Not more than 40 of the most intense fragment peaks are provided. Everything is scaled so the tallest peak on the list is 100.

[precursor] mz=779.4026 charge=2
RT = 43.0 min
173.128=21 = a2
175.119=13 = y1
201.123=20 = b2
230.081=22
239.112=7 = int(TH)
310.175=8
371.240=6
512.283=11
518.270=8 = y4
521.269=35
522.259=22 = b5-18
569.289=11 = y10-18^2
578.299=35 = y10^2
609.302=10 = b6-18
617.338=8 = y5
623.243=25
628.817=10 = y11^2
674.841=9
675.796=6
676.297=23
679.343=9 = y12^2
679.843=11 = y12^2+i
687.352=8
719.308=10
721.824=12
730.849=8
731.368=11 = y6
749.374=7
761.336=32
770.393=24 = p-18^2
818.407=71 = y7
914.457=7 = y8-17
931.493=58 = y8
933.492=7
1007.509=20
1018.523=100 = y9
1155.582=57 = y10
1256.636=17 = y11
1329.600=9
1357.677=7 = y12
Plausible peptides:
1. SLTTHSISNVQQSR, 99%
Elemental formula: C63H108N22O24
Monoisotopic mass: 1556.7907 Da
Precursor error: -0.0 ppm
Bonds covered: 10 of 13
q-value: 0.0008

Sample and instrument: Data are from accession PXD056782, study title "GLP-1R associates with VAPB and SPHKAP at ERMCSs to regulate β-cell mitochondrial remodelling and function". Sample source (organism): Rattus norvegicus. Sample conditions: material: beta cell line (insulinoma cells); extract: anti-FLAG co-immunoprecipitate, on-bead tryptic digest. Enzyme used for proteolysis: trypsin. The peptide ions were fragmented by HCD; the mass spectrometer was Q Exactive.